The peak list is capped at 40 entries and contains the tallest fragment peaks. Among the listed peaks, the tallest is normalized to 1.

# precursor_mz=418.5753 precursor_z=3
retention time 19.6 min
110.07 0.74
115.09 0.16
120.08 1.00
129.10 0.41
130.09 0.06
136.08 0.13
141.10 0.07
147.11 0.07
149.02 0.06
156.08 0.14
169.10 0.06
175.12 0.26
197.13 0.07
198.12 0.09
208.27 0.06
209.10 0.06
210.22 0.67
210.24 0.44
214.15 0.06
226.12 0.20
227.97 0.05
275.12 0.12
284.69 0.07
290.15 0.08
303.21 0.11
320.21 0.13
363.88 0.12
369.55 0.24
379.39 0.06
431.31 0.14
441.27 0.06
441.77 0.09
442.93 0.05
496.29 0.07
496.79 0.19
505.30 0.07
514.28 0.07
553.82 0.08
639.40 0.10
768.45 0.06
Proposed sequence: FPQLEAHKKR, probability 99%
Chemical formula: C57H92N18O14
Precursor error: +0.0 ppm
Bond coverage: 9 of 9
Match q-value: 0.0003
Measured neutral mass: 1252.704 Da
Ion assignments:
mz,ion
110.07,imm(H)
120.08,imm(F)
175.12,y1
198.12,PQ-CO internal
209.10,AH internal
226.12,PQ internal
284.69,y4²⁺
303.21,y2
320.21,y5²⁺
369.55,y9³⁺
431.31,y3
441.27,y7²⁺
496.29,y8-H2O²⁺
496.79,y8-NH3²⁺
505.30,y8²⁺
553.82,y9²⁺
639.40,y5
768.45,y6

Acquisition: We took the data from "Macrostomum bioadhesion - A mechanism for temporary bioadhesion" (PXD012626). The material is from Macrostomum lignano. Sample details: strain: DV1. Protein cleavage by trypsin. The instrument was Q Exactive, and the fragmentation method was HCD.